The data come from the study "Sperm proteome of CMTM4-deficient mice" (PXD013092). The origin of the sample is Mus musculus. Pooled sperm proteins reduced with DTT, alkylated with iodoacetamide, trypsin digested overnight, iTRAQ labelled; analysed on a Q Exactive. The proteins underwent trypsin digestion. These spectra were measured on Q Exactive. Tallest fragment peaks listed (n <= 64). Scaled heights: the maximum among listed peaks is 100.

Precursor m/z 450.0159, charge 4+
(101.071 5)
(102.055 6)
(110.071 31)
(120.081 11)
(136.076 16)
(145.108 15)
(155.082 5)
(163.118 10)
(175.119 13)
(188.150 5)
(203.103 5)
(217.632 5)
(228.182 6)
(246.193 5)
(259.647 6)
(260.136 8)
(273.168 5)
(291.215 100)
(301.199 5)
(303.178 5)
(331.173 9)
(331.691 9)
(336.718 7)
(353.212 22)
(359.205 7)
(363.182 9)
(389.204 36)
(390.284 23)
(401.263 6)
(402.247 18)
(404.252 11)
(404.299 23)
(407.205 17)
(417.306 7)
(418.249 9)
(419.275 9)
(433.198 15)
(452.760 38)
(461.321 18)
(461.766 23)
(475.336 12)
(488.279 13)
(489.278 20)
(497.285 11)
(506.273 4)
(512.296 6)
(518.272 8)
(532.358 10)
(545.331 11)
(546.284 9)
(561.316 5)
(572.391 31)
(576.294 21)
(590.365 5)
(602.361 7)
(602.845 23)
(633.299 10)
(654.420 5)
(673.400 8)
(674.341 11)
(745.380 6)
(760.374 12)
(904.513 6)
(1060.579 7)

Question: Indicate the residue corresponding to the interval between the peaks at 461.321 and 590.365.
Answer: Delta = 129.044; match: glutamate (E) (residue mass 129.043).

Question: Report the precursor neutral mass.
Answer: 1796.034 Da = 4 × (m/z − 1.00728).

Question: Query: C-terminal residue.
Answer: Lysine, symbol K.

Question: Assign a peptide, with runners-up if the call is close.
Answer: [+144.1021]-K[+144.1021]PASYSAITEAVK[+144.1021]
Confidence: 99%

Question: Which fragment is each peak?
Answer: imm(E) 102.055; imm(Y) 136.076; cleaved tag 145.108; y1+ 291.215; b4++ 336.718; y2+ 390.284; b1+ 417.306; b5++ 418.249; b6-H2O++ 452.760; y3+ 461.321; b6++ 461.766; b7-H2O++ 488.279; b7++ 497.285; y4+ 590.365; b4-H2O+ 654.420; y5-H2O+ 673.400; b6-H2O+ 904.513

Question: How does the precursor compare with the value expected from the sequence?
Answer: The error is -3.6 ppm relative to the theoretical m/z of 450.0175.